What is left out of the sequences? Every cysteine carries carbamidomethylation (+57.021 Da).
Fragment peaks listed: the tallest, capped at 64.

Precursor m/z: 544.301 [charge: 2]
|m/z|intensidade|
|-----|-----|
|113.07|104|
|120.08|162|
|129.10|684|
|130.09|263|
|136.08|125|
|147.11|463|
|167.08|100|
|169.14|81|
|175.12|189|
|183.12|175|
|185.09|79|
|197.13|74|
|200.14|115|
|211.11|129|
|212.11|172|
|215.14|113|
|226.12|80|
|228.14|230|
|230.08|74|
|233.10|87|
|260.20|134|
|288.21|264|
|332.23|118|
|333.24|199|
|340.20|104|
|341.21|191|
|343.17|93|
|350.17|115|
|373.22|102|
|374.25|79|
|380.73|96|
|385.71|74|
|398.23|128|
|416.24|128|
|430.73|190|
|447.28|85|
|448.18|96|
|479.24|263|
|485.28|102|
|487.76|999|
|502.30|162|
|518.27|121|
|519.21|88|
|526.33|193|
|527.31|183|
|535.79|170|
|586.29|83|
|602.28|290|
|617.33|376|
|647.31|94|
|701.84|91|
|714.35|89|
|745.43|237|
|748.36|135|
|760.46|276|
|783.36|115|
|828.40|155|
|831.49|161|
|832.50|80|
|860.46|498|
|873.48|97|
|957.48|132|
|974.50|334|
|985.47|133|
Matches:
1) INDKDQNLK (confidence 99%)
Chemical formula: C45H78N14O17; Share of listed intensity explained: 54%; Bonds covered: 8 of 8; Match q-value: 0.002; Precursor neutral mass: 1086.587 Da; Order taken from the database: none
Peak annotations: 129.10 y1-H2O | 130.09 y1-NH3 | 147.11 y1 | 200.14 a2 | 211.11 b2-NH3 | 228.14 b2 | 230.08 internal ND | 260.20 y2 | 343.17 b3 | 373.22 y6++ | 374.25 y3 | 430.73 y7++ | 479.24 y8-NH3++ | 485.28 y4-NH3 | 487.76 y8++ | 502.30 y4 | 535.79 prec-NH3++ | 586.29 b5 | 617.33 y5 | 714.35 b6 | 745.43 y6 | 828.40 b7 | 860.46 y7 | 957.48 y8-NH3 | 974.50 y8

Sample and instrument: Experimental condition: material: bacterial cells; medium: meat simulation medium; time: exponential growth phase. Digestion of the proteins employed trypsin. For these measurements the instrument was Q Exactive HF-X and fragmentation was done by HCD.